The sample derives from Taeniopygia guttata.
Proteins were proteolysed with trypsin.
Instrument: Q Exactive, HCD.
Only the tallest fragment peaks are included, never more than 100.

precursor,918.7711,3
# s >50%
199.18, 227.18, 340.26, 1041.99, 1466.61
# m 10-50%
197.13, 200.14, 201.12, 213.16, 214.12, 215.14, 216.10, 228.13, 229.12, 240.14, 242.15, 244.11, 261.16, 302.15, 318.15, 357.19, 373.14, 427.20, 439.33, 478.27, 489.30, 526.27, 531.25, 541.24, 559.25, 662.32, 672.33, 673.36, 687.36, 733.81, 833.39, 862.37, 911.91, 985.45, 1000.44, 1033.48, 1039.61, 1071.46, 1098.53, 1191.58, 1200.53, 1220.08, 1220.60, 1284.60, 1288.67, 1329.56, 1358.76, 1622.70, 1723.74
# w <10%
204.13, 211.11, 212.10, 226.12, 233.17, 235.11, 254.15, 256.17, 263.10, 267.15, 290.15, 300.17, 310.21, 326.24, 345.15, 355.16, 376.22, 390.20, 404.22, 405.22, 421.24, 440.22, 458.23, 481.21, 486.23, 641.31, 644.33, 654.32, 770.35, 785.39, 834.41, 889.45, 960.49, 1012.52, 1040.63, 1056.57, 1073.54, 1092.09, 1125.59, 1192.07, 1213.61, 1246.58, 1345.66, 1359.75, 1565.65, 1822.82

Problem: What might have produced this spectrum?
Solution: SVEGWILFVTGVHEEATEEDVHDR
Posterior probability: 99%
Competing matches: n/a

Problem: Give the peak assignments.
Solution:
290.15,y2+
427.20,y3+
526.27,y4+
641.31,y5+
770.35,y6+
1000.44,y8+
1071.46,y9+
1200.53,y10+
1329.56,y11+
1466.61,y12+
733.81,y12++
1622.70,y14+
1723.74,y15+
862.37,y15++
1822.82,y16+
911.91,y16++
985.45,y17++
1041.99,y18++
1098.53,y19++
1191.58,y20++
1220.08,y21++
1284.60,y22++
559.25,b5+
672.33,b6+
1033.48,y18-NH3++
355.16,b4-H2O+
541.24,b5-H2O+
654.32,b6-H2O+
531.25,a5+
357.19,int GWI
481.21,int EDVH
486.23,int EGWI

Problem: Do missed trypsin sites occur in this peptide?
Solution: No, none.

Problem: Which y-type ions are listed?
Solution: y2, y3, y4, y5, y6, y8, y9, y10, y11, y12, y14, y15, y16, y17, y18, y19, y20, y21 and y22.

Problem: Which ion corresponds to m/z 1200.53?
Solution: Peak m/z 1200.53 -> y10+: the last 10 residues (EATEEDVHDR), charge 1+.